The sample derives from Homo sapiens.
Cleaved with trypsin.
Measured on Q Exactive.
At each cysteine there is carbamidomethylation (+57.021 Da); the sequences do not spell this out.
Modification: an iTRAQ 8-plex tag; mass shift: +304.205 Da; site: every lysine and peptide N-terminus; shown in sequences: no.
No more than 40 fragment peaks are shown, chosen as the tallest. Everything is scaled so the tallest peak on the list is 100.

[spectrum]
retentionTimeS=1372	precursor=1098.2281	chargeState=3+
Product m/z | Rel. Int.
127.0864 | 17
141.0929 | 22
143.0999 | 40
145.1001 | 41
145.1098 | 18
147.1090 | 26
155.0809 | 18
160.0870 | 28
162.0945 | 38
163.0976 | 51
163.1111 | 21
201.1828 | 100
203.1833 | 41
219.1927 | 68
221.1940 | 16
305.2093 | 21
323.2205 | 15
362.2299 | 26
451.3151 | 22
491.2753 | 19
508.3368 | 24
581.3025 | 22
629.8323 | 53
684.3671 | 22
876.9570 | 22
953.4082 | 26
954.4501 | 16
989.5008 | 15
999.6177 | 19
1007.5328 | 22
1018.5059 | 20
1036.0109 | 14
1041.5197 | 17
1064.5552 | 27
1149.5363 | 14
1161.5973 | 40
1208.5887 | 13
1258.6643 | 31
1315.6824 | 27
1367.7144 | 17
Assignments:
mz,ion
451.32,y1
508.34,y2
1007.53,y7
1064.56,y8
1161.60,y9
581.30,y9(2+)
1258.66,y10
629.83,y10(2+)
1315.68,y11
362.23,b1
491.28,b2
1367.71,b8
684.37,b8(2+)
876.96,b13(2+)
989.50,b15(2+)
954.45,y18-H2O(2+)
305.21,tag ion
Ranking:
1) GESGNKGEP(+15.99)GSAGPQGPPGPSGEEGK, probability 35%
Precursor neutral mass: 3291.662 Da